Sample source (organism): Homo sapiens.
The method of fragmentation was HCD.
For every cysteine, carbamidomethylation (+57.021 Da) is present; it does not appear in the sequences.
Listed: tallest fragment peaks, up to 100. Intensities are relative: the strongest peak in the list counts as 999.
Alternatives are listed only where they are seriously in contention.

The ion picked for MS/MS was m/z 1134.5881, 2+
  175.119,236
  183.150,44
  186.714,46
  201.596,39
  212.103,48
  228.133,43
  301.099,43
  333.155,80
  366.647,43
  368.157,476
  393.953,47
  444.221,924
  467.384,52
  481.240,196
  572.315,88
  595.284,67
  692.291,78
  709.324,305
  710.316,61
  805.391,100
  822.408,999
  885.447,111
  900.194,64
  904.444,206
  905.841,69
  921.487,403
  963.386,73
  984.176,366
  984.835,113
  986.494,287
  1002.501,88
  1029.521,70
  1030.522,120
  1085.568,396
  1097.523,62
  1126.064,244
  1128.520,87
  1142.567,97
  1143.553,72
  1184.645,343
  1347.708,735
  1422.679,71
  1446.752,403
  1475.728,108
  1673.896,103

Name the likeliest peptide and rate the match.
[Gln->pyro-Glu]-QQQLNNLVYVVTNQAKPGDR
Assignment confidence: confident, 99%
Alternatives: none in contention

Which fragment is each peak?
y1 175.119
a2 212.103
internal LN 228.133
b3 368.157
y4 444.221
b4 481.240
y5 572.315
b5 595.284
b6-NH3 692.291
b6 709.324
b7-NH3 805.391
b7 822.408
y8 885.447
b8-NH3 904.444
b8 921.487
y9 986.494
y10 1085.568
p-NH3++ 1126.064
y11 1184.645
y12 1347.708
y13 1446.752
y15 1673.896

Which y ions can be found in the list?
y1, y4, y5, y8, y9, y10, y11, y12, y13 and y15.

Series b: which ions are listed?
b3, b4, b5, b6, b7 and b8.

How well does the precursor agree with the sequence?
By calculation the m/z is 1134.5902, which means an error of -1.8 ppm.